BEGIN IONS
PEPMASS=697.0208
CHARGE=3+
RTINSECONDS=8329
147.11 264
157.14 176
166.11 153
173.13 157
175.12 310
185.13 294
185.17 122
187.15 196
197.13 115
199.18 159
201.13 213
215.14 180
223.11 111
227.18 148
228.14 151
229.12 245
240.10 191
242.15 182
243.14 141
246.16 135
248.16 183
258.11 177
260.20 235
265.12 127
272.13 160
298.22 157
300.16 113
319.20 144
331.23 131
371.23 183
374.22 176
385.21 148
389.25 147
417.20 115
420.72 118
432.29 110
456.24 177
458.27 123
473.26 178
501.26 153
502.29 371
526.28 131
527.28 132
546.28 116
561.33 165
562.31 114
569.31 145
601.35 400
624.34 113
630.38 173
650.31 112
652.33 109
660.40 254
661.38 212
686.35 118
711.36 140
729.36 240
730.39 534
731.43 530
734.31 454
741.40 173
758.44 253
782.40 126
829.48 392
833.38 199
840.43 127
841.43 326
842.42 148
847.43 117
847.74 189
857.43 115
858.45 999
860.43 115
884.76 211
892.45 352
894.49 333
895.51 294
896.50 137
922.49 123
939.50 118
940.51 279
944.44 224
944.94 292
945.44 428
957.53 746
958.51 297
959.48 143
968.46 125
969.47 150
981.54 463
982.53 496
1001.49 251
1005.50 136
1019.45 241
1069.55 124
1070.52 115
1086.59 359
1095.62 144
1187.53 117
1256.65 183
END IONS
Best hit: SC(+57.02)QMNLVADLVQEVQQAR
Probability: 0.99
Mods: carbamidomethylation on C2
Formula: C85H145N27O30S2
Calculated monoisotopic mass: 2088.0092 Da
Explained intensity: 27%
Backbone bonds with an ion: 12 of 17
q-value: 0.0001
Species: Homo sapiens
Residues whose order the peaks leave open: C2-L6, A8-D9
Annotation:
- 175.12: y1
- 246.16: y2
- 374.22: y3
- 420.72: y7-H2O 2+
- 502.29: y4
- 527.28: y9-NH3 2+
- 601.35: y5
- 730.39: y6
- 734.31: b6
- 833.38: b7
- 840.43: y7-H2O
- 841.43: y7-NH3
- 858.45: y7
- 939.50: y8-H2O
- 957.53: y8
- 1001.49: y17 2+
- 1019.45: b9
- 1256.65: y11

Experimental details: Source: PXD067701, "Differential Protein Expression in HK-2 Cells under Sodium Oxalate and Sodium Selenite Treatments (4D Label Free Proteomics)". The origin of the sample is Homo sapiens. Experimental condition: strain: HK-2; material: cells. The proteins underwent trypsin digestion. Acquired on Q Exactive with HCD.